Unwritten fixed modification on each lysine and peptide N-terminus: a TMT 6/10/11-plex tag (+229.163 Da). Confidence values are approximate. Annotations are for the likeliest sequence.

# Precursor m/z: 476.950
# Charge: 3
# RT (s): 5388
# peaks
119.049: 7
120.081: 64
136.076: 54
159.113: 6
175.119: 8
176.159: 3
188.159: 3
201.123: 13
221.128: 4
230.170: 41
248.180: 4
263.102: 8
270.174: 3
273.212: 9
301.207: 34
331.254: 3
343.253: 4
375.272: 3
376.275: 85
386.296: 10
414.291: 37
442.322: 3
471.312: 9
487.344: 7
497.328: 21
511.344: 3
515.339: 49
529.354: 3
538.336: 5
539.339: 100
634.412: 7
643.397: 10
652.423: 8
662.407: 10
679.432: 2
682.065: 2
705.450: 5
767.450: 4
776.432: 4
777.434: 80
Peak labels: y1 +K (376.275), y2 +Y (539.339), y2 2+ (270.174), y3 +I (652.423), y4 +D (767.450), b1 +A (301.207), b2 +L (414.291), b3 +T (515.339), b4 +F (662.407), b5 +D (777.434), y3-H2O (634.412), b3-H2O (497.328), a1 (273.212), a2 (386.296), a3 (487.344), int FD (263.102), Imm-F (120.081), Imm-Y (136.076), intact tag (230.170)
Top candidate: ALTFDIYK
Confidence in the match: confident
Calculated mass: 1427.8430 Da
Bond coverage: 7 of 7
From protein: Creatine kinase M-type (CKM, F7BR99)
Residues: 33-40
Measured neutral mass: 1427.828 Da

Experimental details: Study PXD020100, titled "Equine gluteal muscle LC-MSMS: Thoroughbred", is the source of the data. Origin (species): Equus caballus. The study asks which muscle proteins and pathways underlie susceptibility to recurrent exertional rhabdomyolysis in Thoroughbred racehorses. Gluteus medius biopsies from race-trained mares taken after exercise were compared between healthy controls and RER-susceptible horses (between episodes) by TMT-labelled quantitative proteomics; dantrolene-treated susceptible horses were studied by RNA-seq. The single deposited run is a merged TMT11 multiplex containing all samples. Recorded for this sample: strain: Thoroughbred; material: gluteus medius muscle; mixed groups: 5 RER-susceptible and 5 control horses in one TMT11 multiplex. Protease: trypsin. The instrument used was Q Exactive HF.